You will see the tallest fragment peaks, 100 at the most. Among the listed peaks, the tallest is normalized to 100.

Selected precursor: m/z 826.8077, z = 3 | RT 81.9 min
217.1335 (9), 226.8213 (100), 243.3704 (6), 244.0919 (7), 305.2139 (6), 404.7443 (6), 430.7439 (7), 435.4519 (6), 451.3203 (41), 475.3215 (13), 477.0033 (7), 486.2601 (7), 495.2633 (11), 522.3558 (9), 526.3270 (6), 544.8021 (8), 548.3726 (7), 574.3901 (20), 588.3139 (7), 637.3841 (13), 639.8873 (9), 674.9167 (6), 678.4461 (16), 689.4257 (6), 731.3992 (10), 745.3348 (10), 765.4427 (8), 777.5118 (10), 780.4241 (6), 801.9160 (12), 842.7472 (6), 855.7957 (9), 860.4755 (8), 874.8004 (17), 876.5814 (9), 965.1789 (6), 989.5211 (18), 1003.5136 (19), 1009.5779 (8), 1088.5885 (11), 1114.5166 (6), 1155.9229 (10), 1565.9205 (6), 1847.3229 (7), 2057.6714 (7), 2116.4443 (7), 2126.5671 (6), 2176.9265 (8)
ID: [TMTpro]-AVVNGDEVSAENIVVNLK[TMTpro] (0.99)
PTMs: a TMTpro tag on the N-terminus and a TMTpro tag on K18 | Calculated mass: 2477.3986 Da | Share of listed intensity explained: 27% | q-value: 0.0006 | Cleavage: one end was not made by the enzyme
Explained peaks:
- intact tag, 305.21
- y1, 451.32
- b2, 475.32
- b3, 574.39
- y3, 678.45
- y4, 777.51
- b6, 860.48
- y5, 876.58
- b7, 989.52
- b8, 1088.59

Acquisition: Digested with trypsin. Spectrometer: Orbitrap Fusion Lumos.